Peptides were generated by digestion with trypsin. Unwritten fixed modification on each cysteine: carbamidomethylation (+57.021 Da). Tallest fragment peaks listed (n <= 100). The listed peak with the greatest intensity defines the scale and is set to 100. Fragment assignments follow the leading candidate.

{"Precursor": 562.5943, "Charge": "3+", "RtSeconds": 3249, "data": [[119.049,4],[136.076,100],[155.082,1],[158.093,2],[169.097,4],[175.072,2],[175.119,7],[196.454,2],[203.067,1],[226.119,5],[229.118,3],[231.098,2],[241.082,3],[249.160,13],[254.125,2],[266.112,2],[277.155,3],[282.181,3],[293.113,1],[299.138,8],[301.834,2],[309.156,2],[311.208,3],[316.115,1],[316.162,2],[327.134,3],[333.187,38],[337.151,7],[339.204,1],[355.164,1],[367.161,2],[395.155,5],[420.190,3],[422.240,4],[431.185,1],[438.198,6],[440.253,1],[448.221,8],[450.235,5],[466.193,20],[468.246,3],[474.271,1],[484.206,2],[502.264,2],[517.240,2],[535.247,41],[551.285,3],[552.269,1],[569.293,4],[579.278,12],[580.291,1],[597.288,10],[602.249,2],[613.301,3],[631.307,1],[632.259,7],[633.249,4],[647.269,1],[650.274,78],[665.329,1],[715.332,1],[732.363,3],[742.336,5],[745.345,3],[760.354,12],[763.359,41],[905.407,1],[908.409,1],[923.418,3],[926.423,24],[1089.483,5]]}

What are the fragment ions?
y1 175.119 | y3 333.187 | y4 448.221 | y5 535.247 | y6 650.274 | y7 763.359 | y8 926.423 | y9 1089.483 | b3 316.115 | b5 484.206 | b6 597.288 | b7 760.354 | b8 923.418 | y1-17 158.093 | y3-17 316.162 | y4-17 431.185 | y5-18 517.240 | y6-18 632.259 | y6-17 633.249 | y7-18 745.345 | y8-18 908.409 | b2-18 241.082 | b4-18 395.155 | b5-18 466.193 | b6-18 579.278 | b7-18 742.336 | b8-18 905.407 | a2 231.098 | a6 569.293 | a7 732.363 | int(GP) 155.082 | int(PA) 169.097 | int(DS-28) 175.072 | int(DS) 203.067 | int(GPA) 226.119 | int(ID) 229.118 | int(LY-28) 249.160 | int(LY) 277.155 | int(PAL) 282.181 | int(YY-28) 299.138 | int(YY) 327.134 | int(GPAL) 339.204 | int(EGPA) 355.164 | Imm-Y 136.076

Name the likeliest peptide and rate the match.
EEGPALYYIDSDGTR
Certainty: 99%
Close rivals: none in contention